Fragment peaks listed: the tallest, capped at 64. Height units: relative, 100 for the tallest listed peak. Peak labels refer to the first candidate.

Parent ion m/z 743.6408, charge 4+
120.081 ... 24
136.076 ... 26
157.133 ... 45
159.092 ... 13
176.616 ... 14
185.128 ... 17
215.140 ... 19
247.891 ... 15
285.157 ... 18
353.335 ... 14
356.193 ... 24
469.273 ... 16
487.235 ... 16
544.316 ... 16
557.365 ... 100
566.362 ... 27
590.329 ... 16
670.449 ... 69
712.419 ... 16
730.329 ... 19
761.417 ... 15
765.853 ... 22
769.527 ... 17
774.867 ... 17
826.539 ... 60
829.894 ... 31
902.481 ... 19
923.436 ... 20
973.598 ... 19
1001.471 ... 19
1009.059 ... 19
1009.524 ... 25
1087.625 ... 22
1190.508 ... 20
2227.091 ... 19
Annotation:
immonium Y	136.08
a2	157.13
b2	185.13
int. TL	215.14
int. LGN	285.16
b4	356.19
b5	469.27
y10++	544.32
y5	557.37
y6	670.45
y13-H2O++	712.42
b13++	730.33
b14++	765.85
y7	769.53
y8	826.54
b15++	829.89
y10	1087.63
Possible peptides:
1) ALGNIC[+57.0215]YDSHSLQAQLINM[+15.9949]GVIPTLVK, 0.90
Modified residues: carbamidomethylation on C6 and oxidation on M19
Formula: C130H215N35O40S2
Calculated mass: 2970.5307 Da
Share of listed intensity explained: 62%
Bonds covered: 11 of 26
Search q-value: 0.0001
From protein: Rap1 GTPase-GDP dissociation stimulator 1 (Rap1gds1, F1M7Y3)
Position in protein: 112-138
Species: Rattus norvegicus
Observed mass: 2970.534 Da
Stretches of unproven order: A1-L2, G3-N4, C6-Q13, N18-M19, P23-K27

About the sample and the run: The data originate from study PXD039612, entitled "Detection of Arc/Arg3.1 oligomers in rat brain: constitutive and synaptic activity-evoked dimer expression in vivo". Organism: Rattus norvegicus. The protease used was trypsin. Acquired on Orbitrap Exploris 480 with HCD.